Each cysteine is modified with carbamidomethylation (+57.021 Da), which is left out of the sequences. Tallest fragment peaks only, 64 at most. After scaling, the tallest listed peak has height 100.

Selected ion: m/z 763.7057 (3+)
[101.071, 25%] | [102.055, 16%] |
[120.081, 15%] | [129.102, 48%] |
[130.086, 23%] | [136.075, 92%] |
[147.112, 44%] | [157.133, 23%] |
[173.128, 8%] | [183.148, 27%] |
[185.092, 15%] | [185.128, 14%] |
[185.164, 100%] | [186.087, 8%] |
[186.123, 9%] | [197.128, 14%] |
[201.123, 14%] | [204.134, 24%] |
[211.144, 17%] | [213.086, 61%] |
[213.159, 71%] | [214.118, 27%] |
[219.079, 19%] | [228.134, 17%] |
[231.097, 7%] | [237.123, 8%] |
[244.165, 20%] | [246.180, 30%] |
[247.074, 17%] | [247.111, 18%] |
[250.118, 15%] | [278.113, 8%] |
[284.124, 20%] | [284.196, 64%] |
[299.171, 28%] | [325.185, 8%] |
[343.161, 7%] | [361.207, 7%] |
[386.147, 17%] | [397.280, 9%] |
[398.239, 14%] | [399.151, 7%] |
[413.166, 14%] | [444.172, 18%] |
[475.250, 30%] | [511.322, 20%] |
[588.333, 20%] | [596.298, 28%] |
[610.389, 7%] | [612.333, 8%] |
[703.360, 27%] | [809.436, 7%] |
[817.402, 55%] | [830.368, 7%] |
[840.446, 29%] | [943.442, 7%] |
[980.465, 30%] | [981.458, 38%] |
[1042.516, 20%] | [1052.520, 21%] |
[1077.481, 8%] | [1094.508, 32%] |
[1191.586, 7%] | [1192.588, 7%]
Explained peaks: 147.112 is y_1; 246.180 is y_2; 361.207 is y_3; 475.250 is y_4; 588.333 is y_5; 703.360 is y_6; 817.402 is y_7; 980.465 is y_8; 1094.508 is y_9; 213.159 is b_2; 284.196 is b_3; 397.280 is b_4; 511.322 is b_5; 610.389 is b_6; 840.446 is b_8; 1052.520 is b_10; 129.102 is y_1-H2O; 130.086 is y_1-NH3; 1077.481 is y_9-NH3; 185.164 is a_2; 157.133 is int(IA-CO); 185.092 is int(DP-CO); 185.128 is int(IA); 186.087 is int(AN); 186.123 is int(NV-CO); 213.086 is int(DP); 214.118 is int(NV); 228.134 is int(IN); 250.118 is int(NY-CO); 278.113 is int(NY); 284.124 is int(PDA); 299.171 is int(AIN); 343.161 is int(NDI); 398.239 is int(AINV); 399.151 is int(DPDA); 444.172 is int(NVDD); 136.075 is imm Y
Top hit: VIAINVDDPDAANYNDINDVK at M+1 - very likely, 90%
Modifications: none
Explained intensity: 72%
From protein: Inorganic pyrophosphatase (PPA1, Q15181)
Protein's organism: Homo sapiens
Measured neutral mass: 2288.095 Da (M+1 peak)
Residues the ladder does not order: V1-I2, P9-D10

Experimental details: The sample material stems from Homo sapiens. Sample details: method: strong cation exchange fractionation; extract: strong cation exchange peptide fraction; fraction: SCX fraction 2. Digestion protease: trypsin. Dissociation method: HCD.